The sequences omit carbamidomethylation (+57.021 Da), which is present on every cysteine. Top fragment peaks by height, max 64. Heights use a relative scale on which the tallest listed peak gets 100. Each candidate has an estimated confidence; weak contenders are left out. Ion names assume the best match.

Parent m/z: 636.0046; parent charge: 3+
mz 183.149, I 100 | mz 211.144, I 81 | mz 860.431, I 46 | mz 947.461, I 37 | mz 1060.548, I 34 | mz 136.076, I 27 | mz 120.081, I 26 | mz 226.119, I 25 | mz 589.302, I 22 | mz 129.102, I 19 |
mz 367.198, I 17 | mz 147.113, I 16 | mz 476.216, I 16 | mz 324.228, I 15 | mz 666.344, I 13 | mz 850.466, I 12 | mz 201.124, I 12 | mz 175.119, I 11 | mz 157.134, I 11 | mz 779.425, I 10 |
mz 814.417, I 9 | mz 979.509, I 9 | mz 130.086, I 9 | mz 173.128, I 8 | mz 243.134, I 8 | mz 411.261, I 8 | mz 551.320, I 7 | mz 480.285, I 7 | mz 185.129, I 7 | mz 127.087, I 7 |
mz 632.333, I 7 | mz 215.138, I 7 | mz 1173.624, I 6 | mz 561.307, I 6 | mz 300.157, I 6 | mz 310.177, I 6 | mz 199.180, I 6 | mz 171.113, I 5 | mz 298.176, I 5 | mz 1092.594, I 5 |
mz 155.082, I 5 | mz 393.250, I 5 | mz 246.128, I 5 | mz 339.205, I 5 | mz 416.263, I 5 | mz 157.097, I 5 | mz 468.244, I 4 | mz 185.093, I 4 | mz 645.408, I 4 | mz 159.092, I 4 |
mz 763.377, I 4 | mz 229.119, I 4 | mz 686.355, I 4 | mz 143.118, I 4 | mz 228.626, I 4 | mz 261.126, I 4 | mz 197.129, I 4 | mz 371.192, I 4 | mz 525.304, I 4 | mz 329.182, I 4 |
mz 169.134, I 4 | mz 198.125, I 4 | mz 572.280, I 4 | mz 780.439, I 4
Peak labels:
- Imm-Y, 136.076
- b(5), 589.302
- y(1)-H2O, 129.102
- y(3), 367.198
- y(1), 147.113
- b(4), 476.216
- y(6), 666.344
- y(8), 850.466
- b(2), 201.124
- y(7), 779.425
- b(7), 814.417
- y(9), 979.509
- y(1)-NH3, 130.086
- a(2), 173.128
- y(5), 551.320
- y(4), 480.285
- a(5), 561.307
- int. ALD, 300.157
- y(2), 310.177
- y(10), 1092.594
- int. LPQ, 339.205
- int. PQLE, 468.244
- b(6), 686.355
- int. QLE, 371.192
- b(5)-CH4SO, 525.304
- b(3), 329.182
- b(5)-NH3, 572.280
Best hit: LSQM(ox)LPQLEALDAIGYK - firm, 99%
Chemical formula: C85H140N20O27S | Theoretical neutral mass: 1904.9918 Da | Share of listed intensity explained: 34%

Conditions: Protease for the digest: trypsin. Spectra were recorded on Q Exactive HF using HCD fragmentation.